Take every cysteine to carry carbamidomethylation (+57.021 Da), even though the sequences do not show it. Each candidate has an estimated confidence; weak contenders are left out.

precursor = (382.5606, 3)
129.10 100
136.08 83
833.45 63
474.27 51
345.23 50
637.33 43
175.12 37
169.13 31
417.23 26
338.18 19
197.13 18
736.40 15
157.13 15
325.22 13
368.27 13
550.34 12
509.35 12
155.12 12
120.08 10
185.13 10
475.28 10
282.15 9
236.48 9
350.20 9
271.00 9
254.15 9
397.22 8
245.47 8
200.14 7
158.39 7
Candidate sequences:
  LAKPVYEAVR, high, 99%
Elemental formula: C53H88N14O14
Calculated mass: 1144.6604 Da
Share of listed intensity explained: 62%
Cleavages seen: 7 of 9
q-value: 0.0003
Annotation:
175.12: y1
345.23: y3
474.27: y4
637.33: y5
736.40: y6
833.45: y7
417.23: y7++
185.13: b2
509.35: b5
197.13: b4-NH3++
157.13: a2
200.14: int AK
325.22: int KPV
136.08: imm(Y)

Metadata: Sample from Arabidopsis thaliana. Peptides were produced with trypsin as the protease. Acquired on Orbitrap Exploris 480 with HCD.